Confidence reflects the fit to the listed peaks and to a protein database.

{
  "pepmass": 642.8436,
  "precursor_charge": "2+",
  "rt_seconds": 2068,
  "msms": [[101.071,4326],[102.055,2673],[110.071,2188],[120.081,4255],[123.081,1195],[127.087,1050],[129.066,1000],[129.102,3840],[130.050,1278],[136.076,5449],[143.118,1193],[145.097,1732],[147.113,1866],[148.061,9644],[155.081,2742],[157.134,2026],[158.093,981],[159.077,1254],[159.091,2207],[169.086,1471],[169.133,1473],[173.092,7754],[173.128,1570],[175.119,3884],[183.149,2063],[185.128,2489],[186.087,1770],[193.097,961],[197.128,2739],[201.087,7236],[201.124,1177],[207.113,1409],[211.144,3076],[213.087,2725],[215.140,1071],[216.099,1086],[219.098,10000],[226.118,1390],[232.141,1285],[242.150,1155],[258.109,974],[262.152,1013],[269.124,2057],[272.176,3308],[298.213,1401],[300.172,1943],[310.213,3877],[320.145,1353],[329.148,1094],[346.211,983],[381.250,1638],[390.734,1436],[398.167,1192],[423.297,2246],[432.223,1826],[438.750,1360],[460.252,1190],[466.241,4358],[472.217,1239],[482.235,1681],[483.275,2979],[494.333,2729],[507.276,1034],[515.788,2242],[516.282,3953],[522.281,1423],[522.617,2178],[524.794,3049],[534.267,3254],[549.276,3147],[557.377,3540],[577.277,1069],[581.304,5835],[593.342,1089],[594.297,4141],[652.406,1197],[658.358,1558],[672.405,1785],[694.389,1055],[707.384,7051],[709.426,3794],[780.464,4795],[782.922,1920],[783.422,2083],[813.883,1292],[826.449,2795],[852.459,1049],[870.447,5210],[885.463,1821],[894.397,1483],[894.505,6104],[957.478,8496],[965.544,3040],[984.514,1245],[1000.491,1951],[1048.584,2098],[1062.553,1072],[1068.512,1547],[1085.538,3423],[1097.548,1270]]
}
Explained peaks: 148.061 is y1, 219.098 is y2, 320.145 is y3, 211.144 is b2, 310.213 is b3, 423.297 is b4, 494.333 is b5, 652.406 is b7, 709.426 is b8, 780.464 is b9, 894.505 is b10, 965.544 is b11, 130.050 is y1-H2O, 201.087 is y2-H2O, 1048.584 is b12-H2O, 183.149 is a2, 216.099 is internal-GTG, 242.150 is internal-IAG, 381.250 is internal-PVIA, 102.055 is immonium E
First choice: IPVIAGTGANATAE
Estimated confidence: 99%
Modifications: none
Elemental formula: C55H93N15O20
Calculated monoisotopic mass: 1283.6721 Da
Intensity explained: 28%
Bonds covered: 11 of 13
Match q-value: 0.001
Precursor neutral mass: 1283.673 Da
Cleavage: one end was not made by the enzyme

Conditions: The proteins had been digested by trypsin. The instrument in this experiment was Orbitrap Exploris 480; ions were fragmented by HCD.